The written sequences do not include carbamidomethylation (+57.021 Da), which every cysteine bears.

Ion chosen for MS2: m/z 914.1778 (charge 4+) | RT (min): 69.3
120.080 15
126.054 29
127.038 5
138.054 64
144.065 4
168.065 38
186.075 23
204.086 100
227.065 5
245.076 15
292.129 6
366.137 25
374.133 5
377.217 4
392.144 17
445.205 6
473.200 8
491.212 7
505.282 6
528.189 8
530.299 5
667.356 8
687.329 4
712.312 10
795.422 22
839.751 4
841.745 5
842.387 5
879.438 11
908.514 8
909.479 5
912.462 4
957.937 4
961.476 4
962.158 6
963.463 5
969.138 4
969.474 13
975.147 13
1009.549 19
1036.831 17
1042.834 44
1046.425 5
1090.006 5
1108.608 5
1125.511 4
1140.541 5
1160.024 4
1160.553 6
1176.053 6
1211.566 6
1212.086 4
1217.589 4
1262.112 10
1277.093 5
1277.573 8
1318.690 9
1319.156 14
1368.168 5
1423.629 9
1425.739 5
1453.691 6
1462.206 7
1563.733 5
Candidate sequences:
- EDFVLTAAHCWGSNIN[+730.2644]VTLGAHNIQR (probable, 90%)
PTMs: an N-glycan of composition HexNAc2Hex2 on N16
Monoisotopic mass: 3652.6839 Da
Error: -0.5 ppm
Intensity explained: 67%
Backbone bonds with an ion: 10 of 25
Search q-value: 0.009
Source protein: Cathepsin G (CTSG, P08311)
Organism: Homo sapiens
Labelled peaks: 120.080 -> Imm-F; 138.054 -> ox HexNAc fragment; 144.065 -> ox HexNAc fragment; 168.065 -> ox HexNAc-2H2O; 186.075 -> ox HexNAc-H2O; 204.086 -> ox HexNAc; 227.065 -> b2-H2O; 245.076 -> b2; 366.137 -> ox HexHexNAc; 374.133 -> b3-H2O; 392.144 -> b3; 473.200 -> b4-H2O; 491.212 -> b4; 505.282 -> y9++; 528.189 -> ox Hex2HexNAc; 530.299 -> y4; 667.356 -> y5; 687.329 -> b6-H2O; 795.422 -> y7; 842.387 -> b15-H2O++; 908.514 -> y8; 957.937 -> b17++; 961.476 -> y17-H2O++; 975.147 -> Y0+++; 1009.549 -> y9; 1042.834 -> Y1+++; 1108.608 -> y10; 1160.553 -> y21++; 1462.206 -> Y0++; 1563.733 -> Y1++

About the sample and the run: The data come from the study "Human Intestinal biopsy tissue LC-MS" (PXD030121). Taxon: Homo sapiens. The sample was digested using trypsin. Which instrument and fragmentation? Orbitrap Exploris 480 and HCD.